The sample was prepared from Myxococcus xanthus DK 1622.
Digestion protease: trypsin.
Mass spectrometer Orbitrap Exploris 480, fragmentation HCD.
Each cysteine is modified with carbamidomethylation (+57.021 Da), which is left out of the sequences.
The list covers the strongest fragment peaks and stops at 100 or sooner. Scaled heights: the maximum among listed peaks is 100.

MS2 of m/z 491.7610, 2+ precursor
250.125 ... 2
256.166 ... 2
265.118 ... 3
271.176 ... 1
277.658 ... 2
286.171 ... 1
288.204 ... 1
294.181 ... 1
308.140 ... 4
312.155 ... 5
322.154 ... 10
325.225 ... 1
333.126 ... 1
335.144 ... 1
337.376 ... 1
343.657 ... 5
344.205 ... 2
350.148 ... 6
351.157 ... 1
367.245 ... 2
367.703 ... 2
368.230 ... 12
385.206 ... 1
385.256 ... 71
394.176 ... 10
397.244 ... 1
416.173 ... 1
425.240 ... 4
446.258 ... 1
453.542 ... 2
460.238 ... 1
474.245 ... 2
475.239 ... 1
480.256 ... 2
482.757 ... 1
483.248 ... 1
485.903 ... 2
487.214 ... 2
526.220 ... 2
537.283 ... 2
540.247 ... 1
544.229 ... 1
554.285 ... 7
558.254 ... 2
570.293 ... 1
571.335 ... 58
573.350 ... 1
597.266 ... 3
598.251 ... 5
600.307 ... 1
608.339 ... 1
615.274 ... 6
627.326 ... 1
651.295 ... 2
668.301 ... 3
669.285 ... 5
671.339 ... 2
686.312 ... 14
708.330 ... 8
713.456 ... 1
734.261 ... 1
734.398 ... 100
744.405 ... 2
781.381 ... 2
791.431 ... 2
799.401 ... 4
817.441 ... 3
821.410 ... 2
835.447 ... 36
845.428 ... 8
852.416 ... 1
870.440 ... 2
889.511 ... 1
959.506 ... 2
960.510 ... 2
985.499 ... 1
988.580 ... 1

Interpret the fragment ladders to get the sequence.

The precursor is at m/z 491.7610, its charge is 2+, and its neutral mass is 981.507 Da.

y series, read from the C-terminus, beginning at water plus a proton (19.018):
y2 288.204: +269.186 = a mass that would fit L/I + R
y3 385.256: +97.052 = P
y4 571.335: +186.079 = W
y5 734.398: +163.063 = Y
y6 835.447: +101.049 = T
Subtracting the last y ion from MH+: 147.07 = F

What the steps support is FTYWP{269.186}; they leave the rest open.

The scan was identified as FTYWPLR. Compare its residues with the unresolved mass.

LR accounts for the 269.186 gap (calc. 269.185).
Whole peptide: calculated 981.507 Da, measured 981.507.

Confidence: near certain
Identified fragments:
265.118	int(TY)
271.176	y2-17
277.658	y4-17^2+
286.171	y4^2+
288.204	y2
322.154	int(YW-28)
350.148	int(YW)
367.245	y3-18
367.703	y5^2+
368.230	y3-17
385.256	y3
394.176	b3-18
482.757	parent-18^2+
483.248	parent-17^2+
571.335	y4
734.398	y5
817.441	y6-18
835.447	y6